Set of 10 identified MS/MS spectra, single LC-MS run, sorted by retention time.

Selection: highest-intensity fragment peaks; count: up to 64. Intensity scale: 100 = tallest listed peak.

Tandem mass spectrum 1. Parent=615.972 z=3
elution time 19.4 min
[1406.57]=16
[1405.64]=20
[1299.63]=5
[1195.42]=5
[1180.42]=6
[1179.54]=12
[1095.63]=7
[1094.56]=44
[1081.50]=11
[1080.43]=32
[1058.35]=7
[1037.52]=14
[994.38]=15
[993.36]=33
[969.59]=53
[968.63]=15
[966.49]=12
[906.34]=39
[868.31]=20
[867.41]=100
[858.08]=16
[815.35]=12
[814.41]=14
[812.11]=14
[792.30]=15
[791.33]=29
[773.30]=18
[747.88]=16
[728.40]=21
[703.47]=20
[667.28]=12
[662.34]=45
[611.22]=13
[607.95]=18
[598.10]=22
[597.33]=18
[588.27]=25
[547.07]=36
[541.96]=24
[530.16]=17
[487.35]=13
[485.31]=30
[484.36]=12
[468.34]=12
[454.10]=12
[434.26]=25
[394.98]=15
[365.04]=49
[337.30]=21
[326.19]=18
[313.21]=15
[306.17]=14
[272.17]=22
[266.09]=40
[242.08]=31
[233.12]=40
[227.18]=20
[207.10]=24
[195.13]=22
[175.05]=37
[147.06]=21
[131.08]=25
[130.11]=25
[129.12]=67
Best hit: LQAKPEVSSDEDIQMR, confident, 99%
Residues whose order the peaks leave open: L1-Q2, P5-E6
Labelled peaks: y1 = 175.05, b2 = 242.08, y2 = 306.17, b3 = 313.21, y3 = 434.26, y4 = 547.07, y5 = 662.34, b6 = 667.28, y12++ = 703.47, y6-H2O = 773.30, y6 = 791.33, y6 isotope = 792.30, y15-H2O++ = 858.08, y7 = 906.34, y8 = 993.36, y8 isotope = 994.38, y9 = 1080.43, y9 isotope = 1081.50, y10 = 1179.54, y10 isotope = 1180.42, b12 = 1299.63, y12 = 1405.64, y12 isotope = 1406.57

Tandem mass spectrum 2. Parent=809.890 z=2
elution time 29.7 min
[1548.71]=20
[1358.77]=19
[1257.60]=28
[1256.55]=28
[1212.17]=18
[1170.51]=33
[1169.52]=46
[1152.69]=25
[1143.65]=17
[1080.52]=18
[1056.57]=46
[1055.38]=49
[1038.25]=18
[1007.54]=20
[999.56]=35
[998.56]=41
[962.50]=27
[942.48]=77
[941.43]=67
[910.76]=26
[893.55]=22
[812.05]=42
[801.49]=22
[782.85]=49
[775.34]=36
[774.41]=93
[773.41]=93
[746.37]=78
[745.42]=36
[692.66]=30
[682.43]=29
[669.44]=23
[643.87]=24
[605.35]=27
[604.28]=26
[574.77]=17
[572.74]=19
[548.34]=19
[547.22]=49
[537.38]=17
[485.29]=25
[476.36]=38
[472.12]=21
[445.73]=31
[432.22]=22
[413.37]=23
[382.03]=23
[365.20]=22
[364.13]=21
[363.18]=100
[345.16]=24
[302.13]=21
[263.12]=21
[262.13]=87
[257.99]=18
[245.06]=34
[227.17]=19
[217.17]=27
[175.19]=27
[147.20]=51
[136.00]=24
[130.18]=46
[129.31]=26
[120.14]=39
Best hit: FNTSNGGPAPEAITDK, confident, 99%
Residues whose order the peaks leave open: F1-S4, N5-G6, P8-A9, P10-A12, I13-D15
Labelled peaks: y1 = 147.20, b2-NH3 = 245.06, y2 or b2 = 262.13, b3-H2O or y3-H2O = 345.16, y3 or b3 = 363.18, b4-H2O = 432.22, y4 = 476.36, y5 or b5-NH3 = 547.22, b6-NH3 = 604.28, y7 = 773.41, y9 = 941.43, y10 = 998.56, b12 = 1143.65, y12 = 1169.52, y12 isotope = 1170.51, b13 or y13 = 1256.55

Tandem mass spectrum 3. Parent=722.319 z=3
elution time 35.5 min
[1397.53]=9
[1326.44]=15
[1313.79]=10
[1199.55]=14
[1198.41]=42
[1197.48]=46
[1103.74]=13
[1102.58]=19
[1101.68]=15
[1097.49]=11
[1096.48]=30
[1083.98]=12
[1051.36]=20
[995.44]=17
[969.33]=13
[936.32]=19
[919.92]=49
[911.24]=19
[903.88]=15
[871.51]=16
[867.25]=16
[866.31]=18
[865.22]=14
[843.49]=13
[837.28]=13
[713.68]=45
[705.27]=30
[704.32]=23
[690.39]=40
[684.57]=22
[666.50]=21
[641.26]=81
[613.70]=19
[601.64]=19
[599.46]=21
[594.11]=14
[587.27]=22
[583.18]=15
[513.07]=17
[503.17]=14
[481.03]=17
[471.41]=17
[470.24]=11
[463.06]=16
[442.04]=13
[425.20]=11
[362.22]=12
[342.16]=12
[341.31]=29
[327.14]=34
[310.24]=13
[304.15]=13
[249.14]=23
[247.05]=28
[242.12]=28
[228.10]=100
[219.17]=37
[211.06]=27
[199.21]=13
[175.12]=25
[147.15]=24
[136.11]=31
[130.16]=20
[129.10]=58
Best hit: VQVPNDDAQFDASHYDSEK, confident, 99%
Residues whose order the peaks leave open: V1-Q2, N5-D7, Q9-F10, S13-H14, Y15-E18
Labelled peaks: y1-H2O = 129.10, Y immonium = 136.11, y1 = 147.15, b2-NH3 = 211.06, b2 = 228.10, b3-NH3 = 310.24, b3 = 327.14, y16+++ = 613.70, y5 = 641.26, y12-H2O++ = 690.39, y7 = 865.22, y15++ = 871.51, y16++ = 919.92, y8 = 936.32, y17++ = 969.33, y9 = 1051.36, b10-H2O = 1096.48, b10-H2O isotope = 1097.49, y11 = 1326.44, y12 = 1397.53

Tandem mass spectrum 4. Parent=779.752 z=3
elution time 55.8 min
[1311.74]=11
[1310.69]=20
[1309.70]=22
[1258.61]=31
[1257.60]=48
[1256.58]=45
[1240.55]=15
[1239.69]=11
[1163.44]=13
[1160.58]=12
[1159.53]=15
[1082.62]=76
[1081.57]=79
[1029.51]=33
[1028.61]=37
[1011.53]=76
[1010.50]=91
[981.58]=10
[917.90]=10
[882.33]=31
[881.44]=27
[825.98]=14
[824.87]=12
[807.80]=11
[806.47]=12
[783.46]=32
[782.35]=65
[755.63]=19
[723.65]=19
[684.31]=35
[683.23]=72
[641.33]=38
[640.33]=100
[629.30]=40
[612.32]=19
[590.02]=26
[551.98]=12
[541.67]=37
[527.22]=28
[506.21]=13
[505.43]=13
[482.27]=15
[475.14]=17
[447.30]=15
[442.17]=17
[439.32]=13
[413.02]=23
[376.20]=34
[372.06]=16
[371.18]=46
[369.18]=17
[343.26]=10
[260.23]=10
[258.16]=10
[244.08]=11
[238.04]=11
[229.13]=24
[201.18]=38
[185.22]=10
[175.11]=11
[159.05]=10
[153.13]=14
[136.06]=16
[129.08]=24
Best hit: RVIISAPSADAPMFVVGVNHEK, confident, 99%
From protein: Glyceraldehyde-3-phosphate dehydrogenase (gapdh.L, Q8AY70) | Location: 116-137 | Residues whose order the peaks leave open: R1-I3, S5-A6, P7-D10, G17-V18, N19-K22
Labelled peaks: a1 or y1-H2O = 129.08, b3++ = 185.22, b2-H2O = 238.04, y2-H2O = 258.16, b3 = 369.18, y3 or b8++ = 413.02, b4 = 482.27, y4 = 527.22, b11++ = 541.67, b12++ = 590.02, a6 = 612.32, y11++ = 629.30, b6 = 640.33, b6 isotope = 641.33, y6 = 683.23, y6 isotope = 684.31, y7 = 782.35, y7 isotope = 783.46, b8-H2O = 806.47, y8 = 881.44, b10 = 1010.50, y9 = 1028.61, b11 = 1081.57, y10 = 1159.53, y10 isotope = 1160.58, y11 = 1256.58, b13 = 1309.70, b13 isotope = 1310.69

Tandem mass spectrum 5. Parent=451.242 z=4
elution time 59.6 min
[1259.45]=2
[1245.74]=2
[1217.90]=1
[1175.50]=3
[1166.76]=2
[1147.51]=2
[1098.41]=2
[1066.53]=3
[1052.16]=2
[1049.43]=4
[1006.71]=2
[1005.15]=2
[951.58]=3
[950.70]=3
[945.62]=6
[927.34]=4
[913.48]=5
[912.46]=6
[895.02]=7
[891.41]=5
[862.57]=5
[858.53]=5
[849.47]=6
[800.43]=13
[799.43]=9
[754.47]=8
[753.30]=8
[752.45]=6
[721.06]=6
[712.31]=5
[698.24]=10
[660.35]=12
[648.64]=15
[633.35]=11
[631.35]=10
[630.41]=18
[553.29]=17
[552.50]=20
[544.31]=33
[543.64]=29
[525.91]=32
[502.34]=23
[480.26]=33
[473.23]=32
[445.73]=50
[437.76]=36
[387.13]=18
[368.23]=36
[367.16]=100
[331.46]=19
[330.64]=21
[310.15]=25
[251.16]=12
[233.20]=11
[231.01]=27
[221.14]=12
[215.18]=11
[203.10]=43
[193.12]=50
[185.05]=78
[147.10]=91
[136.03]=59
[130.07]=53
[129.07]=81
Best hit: DDPSKPIHLTAFLGYK, confident, 99%
Residues whose order the peaks leave open: P3-K5, P6-I7
Labelled peaks: y1-H2O = 129.07, Y immonium = 136.03, y1 = 147.10, a2 = 203.10, b2 = 231.01, y2 = 310.15, y3 = 367.16, y3 isotope = 368.23, a4 = 387.13, b8++ = 445.73, y4 = 480.26, b9++ = 502.34, b10++ or b15+++ = 552.50, y11++ = 630.41, y6 = 698.24, b7 = 753.30, y7 = 799.43, y8 = 912.46, y9 = 1049.43, b11 = 1175.50

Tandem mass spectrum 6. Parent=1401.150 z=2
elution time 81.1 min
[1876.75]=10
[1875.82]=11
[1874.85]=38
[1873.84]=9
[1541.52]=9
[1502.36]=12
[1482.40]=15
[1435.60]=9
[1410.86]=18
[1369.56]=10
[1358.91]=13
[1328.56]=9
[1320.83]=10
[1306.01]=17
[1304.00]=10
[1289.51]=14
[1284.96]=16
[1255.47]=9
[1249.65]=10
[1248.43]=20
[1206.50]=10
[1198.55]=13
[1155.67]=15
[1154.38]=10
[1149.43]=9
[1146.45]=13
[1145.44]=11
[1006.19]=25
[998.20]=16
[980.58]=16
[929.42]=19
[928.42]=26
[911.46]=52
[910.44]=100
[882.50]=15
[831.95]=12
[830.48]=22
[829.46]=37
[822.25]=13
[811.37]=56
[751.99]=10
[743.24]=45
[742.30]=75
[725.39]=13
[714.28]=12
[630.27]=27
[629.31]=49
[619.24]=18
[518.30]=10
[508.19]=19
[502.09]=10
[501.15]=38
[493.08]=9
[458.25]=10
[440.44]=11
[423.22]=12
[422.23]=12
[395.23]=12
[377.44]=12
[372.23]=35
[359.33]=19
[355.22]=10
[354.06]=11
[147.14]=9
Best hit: AYHEQLSVPEITNACFEYSNQMVK, confident, 99%
Residues whose order the peaks leave open: A1-H3, P9-E10, I11-A14, E17-S19, N20-V23
Labelled peaks: y1 = 147.14, b3-H2O = 354.06, b3 = 372.23, b4 = 501.15, b4 isotope = 502.09, y5 = 619.24, b5 = 629.31, b5 isotope = 630.27, a6 = 714.28, b6-NH3 = 725.39, b6 = 742.30, b6 isotope = 743.24, b7-H2O = 811.37, b7 = 829.46, b7 isotope = 830.48, b8-H2O = 910.44, b8-H2O isotope = 911.46, b8 = 928.42, b8 isotope = 929.42, y8 = 998.20, y9 = 1145.44, b10 = 1154.38, y10 = 1248.43, y16 = 1873.84

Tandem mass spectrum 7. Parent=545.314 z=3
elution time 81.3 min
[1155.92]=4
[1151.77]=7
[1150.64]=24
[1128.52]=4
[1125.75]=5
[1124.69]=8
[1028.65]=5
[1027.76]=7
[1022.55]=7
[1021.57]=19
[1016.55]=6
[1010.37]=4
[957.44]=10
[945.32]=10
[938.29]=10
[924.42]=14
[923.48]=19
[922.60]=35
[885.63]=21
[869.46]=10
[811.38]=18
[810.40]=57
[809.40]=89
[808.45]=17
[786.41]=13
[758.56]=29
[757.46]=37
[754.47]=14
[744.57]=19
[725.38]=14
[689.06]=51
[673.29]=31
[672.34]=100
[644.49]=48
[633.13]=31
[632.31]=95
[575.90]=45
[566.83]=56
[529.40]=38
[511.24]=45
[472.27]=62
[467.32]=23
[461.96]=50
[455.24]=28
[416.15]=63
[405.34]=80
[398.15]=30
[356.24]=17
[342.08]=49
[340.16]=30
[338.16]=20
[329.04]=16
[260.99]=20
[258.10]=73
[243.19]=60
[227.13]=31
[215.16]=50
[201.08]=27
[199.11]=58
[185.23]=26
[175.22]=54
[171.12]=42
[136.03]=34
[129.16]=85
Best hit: GAEILEVLHSLPTVR, confident, 99%
Residues whose order the peaks leave open: G1-A2, S10-L11, P12-V14
Labelled peaks: b2 = 129.16, y1 = 175.22, b3 = 258.10, y7++ = 405.34, y4-NH3 = 455.24, y8++ = 461.96, y4 = 472.27, y9++ = 511.24, y10++ = 575.90, y11++ = 632.31, y6 = 672.34, y6 isotope = 673.29, y12++ = 689.06, y13-H2O++ = 744.57, y7 = 809.40, y7 isotope = 810.40, y8 = 922.60, y8 isotope = 923.48, y9 = 1021.57, y9 isotope = 1022.55, y10 = 1150.64, y10 isotope = 1151.77

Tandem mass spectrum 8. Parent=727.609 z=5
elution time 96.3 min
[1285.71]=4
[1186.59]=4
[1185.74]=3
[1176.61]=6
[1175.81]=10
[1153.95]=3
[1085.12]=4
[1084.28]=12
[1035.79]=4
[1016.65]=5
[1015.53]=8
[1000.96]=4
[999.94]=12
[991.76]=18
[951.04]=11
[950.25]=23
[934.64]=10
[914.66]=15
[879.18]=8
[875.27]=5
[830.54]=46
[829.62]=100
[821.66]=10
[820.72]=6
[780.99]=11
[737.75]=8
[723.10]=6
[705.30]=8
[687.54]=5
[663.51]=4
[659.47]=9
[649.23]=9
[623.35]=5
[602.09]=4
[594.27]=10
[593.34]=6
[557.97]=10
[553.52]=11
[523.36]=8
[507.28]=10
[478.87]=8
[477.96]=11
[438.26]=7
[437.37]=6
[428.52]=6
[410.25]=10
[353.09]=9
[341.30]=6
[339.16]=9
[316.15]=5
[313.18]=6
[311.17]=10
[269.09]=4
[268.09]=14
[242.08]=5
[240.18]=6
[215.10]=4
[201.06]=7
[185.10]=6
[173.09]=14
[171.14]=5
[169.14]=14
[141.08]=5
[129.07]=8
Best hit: AAPAPVAAPTPAVAVPSPAVAAVPSGVFTDVPISNIRR, confident, 98%
Residues whose order the peaks leave open: A1-P3, P5-V6, P9-A12, V13-A14, P16-A19, S25-V27, F28-D30, V31-R38
Labelled peaks: b3 = 240.18, b4 = 311.17, y2-H2O = 313.18, y8++ = 477.96, b6 = 507.28, b13++ or y4 = 557.97, b8 = 649.23, y11++ = 659.47, y14++ = 780.99, y15++ = 829.62, y16++ = 879.18, y17++ = 914.66, y18++ = 950.25, y19++ = 999.94, b12 = 1015.53, b12 isotope = 1016.65, y23++ = 1175.81, b14 = 1185.74

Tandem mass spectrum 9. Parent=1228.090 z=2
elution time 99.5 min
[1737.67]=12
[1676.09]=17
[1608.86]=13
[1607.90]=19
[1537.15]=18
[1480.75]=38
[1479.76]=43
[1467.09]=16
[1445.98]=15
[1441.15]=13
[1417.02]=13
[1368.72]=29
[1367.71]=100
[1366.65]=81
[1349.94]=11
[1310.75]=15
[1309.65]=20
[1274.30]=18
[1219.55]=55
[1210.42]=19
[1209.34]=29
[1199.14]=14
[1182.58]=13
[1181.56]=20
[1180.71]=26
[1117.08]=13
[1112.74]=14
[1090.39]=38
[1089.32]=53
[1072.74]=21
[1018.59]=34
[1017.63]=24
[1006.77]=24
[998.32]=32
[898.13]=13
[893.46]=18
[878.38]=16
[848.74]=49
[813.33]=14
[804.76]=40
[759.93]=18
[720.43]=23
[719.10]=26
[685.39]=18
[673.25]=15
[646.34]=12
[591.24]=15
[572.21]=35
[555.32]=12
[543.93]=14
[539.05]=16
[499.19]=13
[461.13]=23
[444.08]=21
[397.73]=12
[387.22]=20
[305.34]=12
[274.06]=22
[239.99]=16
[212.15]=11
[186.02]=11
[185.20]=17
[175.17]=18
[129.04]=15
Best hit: (-17.03)-QNCDQFEKLGEYGFQNALIVR, confident, 99%
From protein: Albumin (ALB, P02769) | Location: 413-433 | Residues whose order the peaks leave open: Q1-D4, G13-F14, N16-L18
Labelled peaks: y1 = 175.17, y2 = 274.06, y3 = 387.22, b4 = 444.08, b5 = 572.21, y6 = 685.39, b6 = 719.10, y14++ = 804.76, y7 = 813.33, y17++ = 1006.77, y9 = 1017.63, b9 = 1089.32, b9 isotope = 1090.39, y10 = 1180.71, y10 isotope = 1181.56, y11 = 1309.65, y11 isotope = 1310.75, y12 = 1366.65, y13 = 1479.76, y13 isotope = 1480.75, y14 = 1607.90, y14 isotope = 1608.86

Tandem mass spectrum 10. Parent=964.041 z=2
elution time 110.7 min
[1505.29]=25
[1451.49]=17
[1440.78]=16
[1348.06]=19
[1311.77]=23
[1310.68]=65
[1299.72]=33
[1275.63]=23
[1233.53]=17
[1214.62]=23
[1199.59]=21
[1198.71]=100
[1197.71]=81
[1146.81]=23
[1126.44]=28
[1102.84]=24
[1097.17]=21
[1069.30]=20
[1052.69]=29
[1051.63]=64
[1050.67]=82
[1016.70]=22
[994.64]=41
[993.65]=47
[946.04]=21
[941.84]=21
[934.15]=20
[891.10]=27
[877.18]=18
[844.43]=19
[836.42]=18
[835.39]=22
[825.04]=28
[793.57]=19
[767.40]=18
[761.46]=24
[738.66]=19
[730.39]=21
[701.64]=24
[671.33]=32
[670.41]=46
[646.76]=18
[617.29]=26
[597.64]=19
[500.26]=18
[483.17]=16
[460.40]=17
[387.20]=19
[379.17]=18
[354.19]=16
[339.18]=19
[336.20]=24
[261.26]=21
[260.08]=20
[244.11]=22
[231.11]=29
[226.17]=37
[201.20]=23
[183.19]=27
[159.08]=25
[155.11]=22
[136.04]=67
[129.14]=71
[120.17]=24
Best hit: VMQEEIFGPLLPIVSVR, fairly confident, 90%
Residues whose order the peaks leave open: V1-M2, Q3-E5, P9-L11, P12-I13, V14-R17
Labelled peaks: F immonium = 120.17, b2 = 231.11, y4 = 460.40, b5 = 617.29, y6 = 670.41, b6 = 730.39, y9 = 993.65, y10 = 1050.67, y10 isotope = 1051.63, y11 = 1197.71, y12 = 1310.68, y12 isotope = 1311.77

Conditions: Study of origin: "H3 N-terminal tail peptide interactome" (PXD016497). Source organism: Xenopus laevis. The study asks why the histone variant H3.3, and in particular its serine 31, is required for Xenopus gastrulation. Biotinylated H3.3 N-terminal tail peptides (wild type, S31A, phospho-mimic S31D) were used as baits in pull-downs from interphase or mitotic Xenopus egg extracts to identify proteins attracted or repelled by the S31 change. The protease here was trypsin. Measured on Orbitrap Fusion (HCD). Fragment tolerance: 0.5 m/z.